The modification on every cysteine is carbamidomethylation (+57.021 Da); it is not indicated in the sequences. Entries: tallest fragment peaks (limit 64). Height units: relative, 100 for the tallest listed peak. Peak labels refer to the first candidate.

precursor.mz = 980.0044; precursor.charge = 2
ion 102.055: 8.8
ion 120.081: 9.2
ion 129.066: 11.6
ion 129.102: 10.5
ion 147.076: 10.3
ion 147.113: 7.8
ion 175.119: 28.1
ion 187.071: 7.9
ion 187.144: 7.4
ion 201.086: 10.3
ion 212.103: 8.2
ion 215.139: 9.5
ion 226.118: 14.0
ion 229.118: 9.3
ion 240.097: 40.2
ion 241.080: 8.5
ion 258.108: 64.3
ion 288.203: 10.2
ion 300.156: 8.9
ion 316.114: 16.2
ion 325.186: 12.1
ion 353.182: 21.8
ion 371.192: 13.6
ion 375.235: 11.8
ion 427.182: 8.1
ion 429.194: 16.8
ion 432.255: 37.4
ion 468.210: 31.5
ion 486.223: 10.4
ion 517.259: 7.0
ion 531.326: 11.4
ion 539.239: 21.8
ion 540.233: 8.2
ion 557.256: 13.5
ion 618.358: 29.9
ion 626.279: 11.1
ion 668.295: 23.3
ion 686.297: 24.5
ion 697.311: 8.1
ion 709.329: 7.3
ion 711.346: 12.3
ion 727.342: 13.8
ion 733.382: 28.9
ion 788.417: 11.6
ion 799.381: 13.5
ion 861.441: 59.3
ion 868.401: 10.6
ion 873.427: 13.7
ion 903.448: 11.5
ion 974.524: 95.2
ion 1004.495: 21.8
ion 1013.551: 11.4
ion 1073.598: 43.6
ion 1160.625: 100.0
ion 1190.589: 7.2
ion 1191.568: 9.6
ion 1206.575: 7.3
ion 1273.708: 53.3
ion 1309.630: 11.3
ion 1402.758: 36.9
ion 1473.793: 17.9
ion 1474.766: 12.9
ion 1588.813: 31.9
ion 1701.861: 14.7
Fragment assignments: y1 = 175.119; y2 = 288.203; y3 = 375.235; y4 = 432.255; y5 = 531.326; y6 = 618.358; y7 = 733.382; y8 = 861.441; y9 = 974.524; y10 = 1073.598; y11 = 1160.625; y12 = 1273.708; y13 = 1402.758; y14 = 1473.793; y15 = 1588.813; b2 = 258.108; b3 = 371.192; b4 = 486.223; b5 = 557.256; b6 = 686.297; b7 = 799.381; b2-H2O = 240.097; b2-NH3 = 241.080; b3-H2O = 353.182; b4-H2O = 468.210; b5-NH3 = 540.233; b8-H2O = 868.401; a1 = 102.055; internal DA = 187.071; internal AE = 201.086; internal ID = 229.118; internal IDA = 300.156; internal DAE = 316.114; internal IDAE = 429.194
Possible identities:
#1 EQIDAELSVLQDSVGSIR	almost certain
PTMs: none; Chemical formula: C82H139N23O32; Mass error: -0.7 ppm; Intensity explained: 73%; Bonds covered: 16 of 17; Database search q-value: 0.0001; From protein: Prefoldin subunit 5 (AXG93_215s1220, A0A176W183); Precursor neutral mass: 1957.994 Da

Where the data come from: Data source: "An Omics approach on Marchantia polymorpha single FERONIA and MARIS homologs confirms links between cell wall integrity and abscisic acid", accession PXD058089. The sample under study is from Marchantia polymorpha. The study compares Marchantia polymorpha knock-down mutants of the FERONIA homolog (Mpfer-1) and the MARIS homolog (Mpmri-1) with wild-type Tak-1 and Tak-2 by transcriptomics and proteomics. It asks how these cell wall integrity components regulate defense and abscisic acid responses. Recorded for this sample: run type: fraction series; material: thallus with rhizoids; pooled conditions: Tak-1, Tak-2, Mpfer-1, Mpmri-1; extract: strong cation exchange fractionation; fraction: SCX fraction 5. Digestion: trypsin. The spectra come from Q Exactive Plus, and fragmentation was by HCD.